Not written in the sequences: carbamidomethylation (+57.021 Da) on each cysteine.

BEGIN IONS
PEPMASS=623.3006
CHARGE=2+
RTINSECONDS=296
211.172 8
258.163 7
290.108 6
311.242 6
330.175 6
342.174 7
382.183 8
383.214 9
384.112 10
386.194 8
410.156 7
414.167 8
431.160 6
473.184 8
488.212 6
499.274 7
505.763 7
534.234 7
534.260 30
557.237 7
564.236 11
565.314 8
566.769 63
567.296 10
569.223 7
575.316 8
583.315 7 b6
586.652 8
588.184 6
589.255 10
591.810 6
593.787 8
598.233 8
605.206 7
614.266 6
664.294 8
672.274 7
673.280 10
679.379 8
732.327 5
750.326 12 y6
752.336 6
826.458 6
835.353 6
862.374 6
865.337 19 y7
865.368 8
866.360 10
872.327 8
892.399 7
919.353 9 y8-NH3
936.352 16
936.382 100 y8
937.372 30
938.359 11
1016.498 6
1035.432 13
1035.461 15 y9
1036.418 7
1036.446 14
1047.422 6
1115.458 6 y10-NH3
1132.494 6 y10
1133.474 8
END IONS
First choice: LPVADSEACQR
Confidence: 99%
Molecular formula: C50H84N16O19S | Precursor error: +3.8 ppm | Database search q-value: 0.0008 | Species: Mus musculus

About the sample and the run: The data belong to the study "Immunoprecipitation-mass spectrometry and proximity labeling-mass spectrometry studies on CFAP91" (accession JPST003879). Species: Mus musculus. Sample conditions: method: nanoLC-MS/MS, timsTOF Pro. Peptides were generated by digestion with trypsin.